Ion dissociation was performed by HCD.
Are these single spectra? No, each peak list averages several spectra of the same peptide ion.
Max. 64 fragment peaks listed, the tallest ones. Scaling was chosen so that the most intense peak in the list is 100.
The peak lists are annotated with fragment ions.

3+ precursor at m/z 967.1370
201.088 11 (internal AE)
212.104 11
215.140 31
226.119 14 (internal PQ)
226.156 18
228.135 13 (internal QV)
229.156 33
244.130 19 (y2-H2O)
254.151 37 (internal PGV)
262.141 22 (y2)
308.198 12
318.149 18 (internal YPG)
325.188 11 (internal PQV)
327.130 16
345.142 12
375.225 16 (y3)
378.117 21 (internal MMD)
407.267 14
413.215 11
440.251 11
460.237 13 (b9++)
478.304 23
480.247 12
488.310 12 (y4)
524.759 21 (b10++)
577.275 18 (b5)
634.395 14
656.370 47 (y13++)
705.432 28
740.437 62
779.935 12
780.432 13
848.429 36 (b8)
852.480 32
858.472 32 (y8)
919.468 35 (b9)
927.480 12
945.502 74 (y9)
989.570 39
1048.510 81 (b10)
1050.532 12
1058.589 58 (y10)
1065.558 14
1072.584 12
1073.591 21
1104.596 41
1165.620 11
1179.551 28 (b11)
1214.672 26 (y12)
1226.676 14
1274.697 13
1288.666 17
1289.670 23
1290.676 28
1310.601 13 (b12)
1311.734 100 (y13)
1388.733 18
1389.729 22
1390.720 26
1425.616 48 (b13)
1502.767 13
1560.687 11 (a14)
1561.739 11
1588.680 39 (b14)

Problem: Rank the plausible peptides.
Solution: DHPQVTGLAEMMDYPGVISGQNALLDK
Conf.: 99%

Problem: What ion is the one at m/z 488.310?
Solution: The annotation at m/z 488.310 is y4, which stands for the last 4 residues (LLDK), charge 1+.

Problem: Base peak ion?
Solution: Peak m/z 1311.734 -> y13: the last 13 residues (PGVISGQNALLDK), charge 1+.